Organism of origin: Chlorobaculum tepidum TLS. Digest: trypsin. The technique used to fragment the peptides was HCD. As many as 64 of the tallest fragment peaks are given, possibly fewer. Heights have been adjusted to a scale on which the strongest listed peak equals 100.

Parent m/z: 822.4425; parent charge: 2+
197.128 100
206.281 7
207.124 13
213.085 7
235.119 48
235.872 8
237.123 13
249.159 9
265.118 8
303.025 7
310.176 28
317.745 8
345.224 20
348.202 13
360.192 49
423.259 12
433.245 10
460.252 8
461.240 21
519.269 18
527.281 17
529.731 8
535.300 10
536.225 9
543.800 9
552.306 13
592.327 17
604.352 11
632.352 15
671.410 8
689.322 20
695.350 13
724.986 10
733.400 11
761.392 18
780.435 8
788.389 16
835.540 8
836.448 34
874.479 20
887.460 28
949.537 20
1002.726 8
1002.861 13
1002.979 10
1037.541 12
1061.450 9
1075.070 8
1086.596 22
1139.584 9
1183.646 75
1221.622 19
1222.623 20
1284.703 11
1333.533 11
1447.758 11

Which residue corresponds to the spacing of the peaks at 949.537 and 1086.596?
Observed difference: 137.059. Matching residue: histidine (H). Residue mass: 137.059.

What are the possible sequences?
1. PVYTPHIGNIELYK (prob. 0.99)

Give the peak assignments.
ion	m/z
b2	197.128
internal PH-CO	207.124
internal PH	235.119
internal YT-CO	237.123
internal YT	265.118
y2	310.176
internal PHI	348.202
b3	360.192
y3	423.259
a4	433.245
b4	461.240
internal PHIGN	519.269
y9²⁺	543.800
y4	552.306
y10²⁺	592.327
internal PHIGNI	632.352
b6	695.350
y7	836.448
y8	949.537
y9	1086.596
y10	1183.646
b11	1221.622
b11 M+1	1222.623
y11	1284.703
y12	1447.758

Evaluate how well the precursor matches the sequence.
The calculated m/z comes out at 822.4432, for an error of -0.9 ppm.

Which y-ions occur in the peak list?
y2, y3, y4, y7, y8, y9, y10, y11 and y12.

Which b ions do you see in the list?
b2, b3, b4, b6 and b11.

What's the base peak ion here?
That peak, m/z 197.128, is b2: the first 2 residues (PV), charge 1+.